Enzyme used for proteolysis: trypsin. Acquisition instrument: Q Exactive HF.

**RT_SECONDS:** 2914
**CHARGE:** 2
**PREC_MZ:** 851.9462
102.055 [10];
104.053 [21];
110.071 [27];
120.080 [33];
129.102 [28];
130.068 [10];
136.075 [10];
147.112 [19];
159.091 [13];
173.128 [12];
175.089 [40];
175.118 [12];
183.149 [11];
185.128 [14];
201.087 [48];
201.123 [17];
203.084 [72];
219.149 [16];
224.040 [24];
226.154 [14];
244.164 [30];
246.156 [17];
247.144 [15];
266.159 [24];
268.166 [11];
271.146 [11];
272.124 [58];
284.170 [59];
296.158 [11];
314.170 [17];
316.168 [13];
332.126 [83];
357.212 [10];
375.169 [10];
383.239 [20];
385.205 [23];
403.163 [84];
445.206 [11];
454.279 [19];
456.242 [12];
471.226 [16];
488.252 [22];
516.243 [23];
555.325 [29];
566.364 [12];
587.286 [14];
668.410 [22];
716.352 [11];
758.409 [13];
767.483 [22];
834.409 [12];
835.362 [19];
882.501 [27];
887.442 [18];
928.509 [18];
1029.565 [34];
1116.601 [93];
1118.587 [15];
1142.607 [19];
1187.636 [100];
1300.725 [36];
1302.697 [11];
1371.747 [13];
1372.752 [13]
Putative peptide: MAEALASFDVLTAVHK
Certainty: high
Calculated monoisotopic mass: 1701.8760 Da
Error: +1.1 ppm
Residues the ladder does not order: M1-A2
Peak annotations: 1187.636 y11 | 1116.601 y10 | 403.163 b4 | 332.126 b3 | 203.084 b2 | 284.170 y2 | 272.124 int AEA | 201.087 int AE | 175.089 a2 | 1300.725 y12 | 1029.565 y9 | 120.080 imm F | 555.325 y5 | 129.102 y1-H2O | 882.501 y8 | 110.071 imm H | 266.159 y2-H2O | 516.243 b5 | 385.205 int AEAL | 488.252 a5 | 767.483 y7 | 668.410 y6 | 104.053 imm M | 383.239 y3 | 454.279 y4 | 147.112 y1 | 314.170 int EAL | 185.128 int AL | 587.286 b6 | 1372.752 y13 13C | 1371.747 y13 | 296.158 int EAL-H2O | 102.055 imm E | 375.169 a4